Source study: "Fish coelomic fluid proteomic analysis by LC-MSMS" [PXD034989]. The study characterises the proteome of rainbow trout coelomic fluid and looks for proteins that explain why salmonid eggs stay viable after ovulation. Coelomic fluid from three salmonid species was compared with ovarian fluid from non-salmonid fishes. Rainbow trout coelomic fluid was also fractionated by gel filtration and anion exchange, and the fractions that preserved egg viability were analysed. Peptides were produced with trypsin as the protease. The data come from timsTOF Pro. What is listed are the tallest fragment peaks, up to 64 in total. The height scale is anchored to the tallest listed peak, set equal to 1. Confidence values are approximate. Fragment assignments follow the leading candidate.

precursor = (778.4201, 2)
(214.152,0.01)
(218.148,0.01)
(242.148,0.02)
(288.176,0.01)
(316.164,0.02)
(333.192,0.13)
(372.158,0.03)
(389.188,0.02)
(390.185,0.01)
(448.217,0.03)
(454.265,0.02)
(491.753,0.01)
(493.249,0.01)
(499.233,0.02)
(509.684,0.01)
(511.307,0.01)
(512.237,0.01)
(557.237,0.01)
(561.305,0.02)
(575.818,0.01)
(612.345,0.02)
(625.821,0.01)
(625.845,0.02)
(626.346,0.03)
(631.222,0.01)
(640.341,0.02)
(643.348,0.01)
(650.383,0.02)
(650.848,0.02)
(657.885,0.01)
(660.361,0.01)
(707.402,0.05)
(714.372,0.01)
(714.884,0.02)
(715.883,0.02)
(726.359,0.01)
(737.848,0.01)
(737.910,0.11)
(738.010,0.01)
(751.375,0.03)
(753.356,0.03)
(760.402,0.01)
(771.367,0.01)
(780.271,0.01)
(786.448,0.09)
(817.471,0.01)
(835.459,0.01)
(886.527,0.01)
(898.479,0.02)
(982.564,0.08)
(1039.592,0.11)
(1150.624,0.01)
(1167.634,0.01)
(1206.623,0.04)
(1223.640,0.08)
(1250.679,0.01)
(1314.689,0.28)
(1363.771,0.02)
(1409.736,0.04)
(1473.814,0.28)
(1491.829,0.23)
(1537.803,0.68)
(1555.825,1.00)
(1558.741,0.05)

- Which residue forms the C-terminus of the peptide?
  Lysine (K)

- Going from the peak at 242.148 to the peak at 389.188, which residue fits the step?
  The residue mass of methionine (M) with oxidation is 147.035, which matches the gap of 147.040.

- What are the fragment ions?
  333.192: y2 +WK
448.217: y3 +D
561.305: y4 +L
786.448: y6 +KP
982.564: y8 +PV
1039.592: y9 +G
1167.634: y10 +Q
1314.689: y11 +M[Oxidation]
242.148: b2 +QL
389.188: b3 +M[Oxidation]
898.479: b8
1223.640: b11 +PLD
1409.736: b12 +W
316.164: y2-NH3
640.341: y5-H2O
1150.624: y10-NH3
575.818: y10-NH3++
1250.679: y11-CH4SO
1363.771: y12-CH4SO
372.158: b3-NH3
499.233: b4-H2O
557.237: b5-NH3
753.356: b7-NH3
1206.623: b11-NH3
214.152: a2
1555.825: precursor
454.265: int(KPLD)
650.383: int(PVKPLD)

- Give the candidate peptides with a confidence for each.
  1. QLM[Oxidation]QGPVKPLDWK, probability 99%

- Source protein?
  Zona pellucida sperm-binding protein 3 (LOC113068606, A0A6P6MLG6, Carassius auratus), residues 90 to 102 (shared; other genes: 6).

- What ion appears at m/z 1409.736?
  What appears at m/z 1409.736 is b12, namely the first 12 residues (QLMQGPVKPLDW), charge 1+.